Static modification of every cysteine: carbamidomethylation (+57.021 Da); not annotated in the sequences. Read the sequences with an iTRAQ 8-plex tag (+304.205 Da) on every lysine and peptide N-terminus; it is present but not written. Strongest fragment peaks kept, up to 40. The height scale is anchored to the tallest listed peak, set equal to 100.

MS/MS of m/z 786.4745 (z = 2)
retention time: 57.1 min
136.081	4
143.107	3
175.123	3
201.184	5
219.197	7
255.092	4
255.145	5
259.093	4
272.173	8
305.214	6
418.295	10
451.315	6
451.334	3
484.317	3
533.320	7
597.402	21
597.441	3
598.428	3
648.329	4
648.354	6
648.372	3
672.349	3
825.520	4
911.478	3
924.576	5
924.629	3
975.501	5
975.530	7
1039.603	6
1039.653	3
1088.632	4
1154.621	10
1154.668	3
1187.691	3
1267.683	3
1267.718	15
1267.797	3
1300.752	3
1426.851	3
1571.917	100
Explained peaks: precursor at 1571.917, y5 at 597.402, b1 at 418.295, y10 at 1154.621, y2 at 272.173, b2 at 533.320, b6 at 975.530, y9 at 1039.603, b3 at 648.354, y2-NH3 at 255.145, y8 at 924.576, b7 at 1088.632, y7 at 825.520, b9 at 1300.752, y4 at 484.317, b8 at 1187.691
Peptide: LDDVIDLVIPR
Confidence in the match: 99%
Mods: only the fixed ones; Calculated monoisotopic mass: 1570.9237 Da; Bond coverage: 8 of 10; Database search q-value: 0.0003; Measured neutral mass: 1570.934 Da

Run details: Taxon: Arachis hypogaea. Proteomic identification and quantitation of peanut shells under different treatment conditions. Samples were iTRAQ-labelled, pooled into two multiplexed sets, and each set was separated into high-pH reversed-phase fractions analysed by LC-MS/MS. Recorded for this sample: run type: fraction series; material: shell; extract: high-pH reversed-phase peptide fraction; itraq channels: mixed treatment conditions. Protease for the digest: trypsin. MS instrument: TripleTOF 5600.